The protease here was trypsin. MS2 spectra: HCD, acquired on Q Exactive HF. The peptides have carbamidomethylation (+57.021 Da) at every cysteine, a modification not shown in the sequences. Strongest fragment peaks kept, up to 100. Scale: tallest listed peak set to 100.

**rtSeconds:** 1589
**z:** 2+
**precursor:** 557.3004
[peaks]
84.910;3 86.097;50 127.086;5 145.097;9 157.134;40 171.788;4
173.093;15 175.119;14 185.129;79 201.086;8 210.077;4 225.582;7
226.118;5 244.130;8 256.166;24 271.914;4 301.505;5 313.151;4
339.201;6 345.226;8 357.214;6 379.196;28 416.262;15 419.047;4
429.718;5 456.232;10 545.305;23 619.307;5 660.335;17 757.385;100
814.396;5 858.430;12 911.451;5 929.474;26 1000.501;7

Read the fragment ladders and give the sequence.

With a charge of 2+, the precursor at m/z 557.3004 amounts to 1112.586 Da as a neutral molecule.

The y series is read from the C-terminus and starts from water plus a proton (19.018):
y1 175.119: +156.101 = R
y3 345.226: +170.107 = a gap (could be A + V, or G + L/I, in either order)
y4 416.262: +71.036 = A
y5 545.305: +129.043 = E
y6 660.335: +115.030 = D
y7 757.385: +97.050 = P
y8 858.430: +101.045 = T
y9 929.474: +71.044 = A
y10 1000.501: +71.027 = A
Subtracting the last y ion from MH+: 113.09 = L/I

The b series goes from the N-terminus, and its starting value is a proton (1.007):
b2 185.129: +184.122 = a gap (could be A + L/I, in either order)
b3 256.166: +71.037 = A
b4 357.214: +101.048 = T

Putting the steps together: LAATPDEA(170.107 Da)R. This is not a full sequence. Read L as L or I.

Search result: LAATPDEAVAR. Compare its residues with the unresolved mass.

VA accounts for the 170.107 gap (calc. 170.106).
Calculated mass 1112.583 Da; observed 1112.586 Da.

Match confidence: 0.99
Peak identities:
86.10,imm L/I
145.10,AT-28 internal
157.13,a2
173.09,AT internal
175.12,y1
185.13,b2
201.09,EA internal
226.12,AAT-18 internal
244.13,AAT internal
256.17,b3
339.20,b4-18
345.23,y3
357.21,b4
379.20,y7(2+)
416.26,y4
429.72,y8(2+)
456.23,y9-18(2+)
545.31,y5
660.34,y6
757.39,y7
858.43,y8
911.45,y9-18
929.47,y9
1000.50,y10